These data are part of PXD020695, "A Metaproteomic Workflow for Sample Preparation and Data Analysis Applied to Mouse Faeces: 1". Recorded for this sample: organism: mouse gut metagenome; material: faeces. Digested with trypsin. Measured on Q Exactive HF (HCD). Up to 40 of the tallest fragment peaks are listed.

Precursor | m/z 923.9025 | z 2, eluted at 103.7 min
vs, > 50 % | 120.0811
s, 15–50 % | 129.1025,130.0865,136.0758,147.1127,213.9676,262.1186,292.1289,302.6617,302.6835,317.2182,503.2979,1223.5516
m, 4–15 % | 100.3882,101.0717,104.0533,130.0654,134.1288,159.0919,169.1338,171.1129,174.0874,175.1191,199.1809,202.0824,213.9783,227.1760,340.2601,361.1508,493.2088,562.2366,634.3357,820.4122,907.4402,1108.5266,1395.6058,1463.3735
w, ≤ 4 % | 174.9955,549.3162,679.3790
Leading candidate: SGFNSMDNSSWMWGLK
Assignment confidence: 99%
Could also be: none in contention
Formula: C81H115N21O25S2 | Calculated mass: 1845.7814 Da | Error: +4.9 ppm | Matched intensity: 65% | Cleavages seen: 10 of 15 | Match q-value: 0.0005 | Residues the ladder does not order: S1-F3, N4-S5, N8-S9, G14-L15
Explained peaks: 147.1127 y1+; 317.2182 y3+; 503.2979 y4+; 634.3357 y5+; 820.4122 y6+; 907.4402 y7+; 1108.5266 y9+; 1223.5516 y10+; 292.1289 b3+; 493.2088 b5+; 129.1025 y1-H2O+; 130.0865 y1-NH3+; 171.1129 internal-GL; 174.0874 internal-NS-CO; 202.0824 internal-NS; 262.1186 internal-FN; 361.1508 internal-SSW; 104.0533 imm(M); 120.0811 imm(F); 159.0919 imm(W)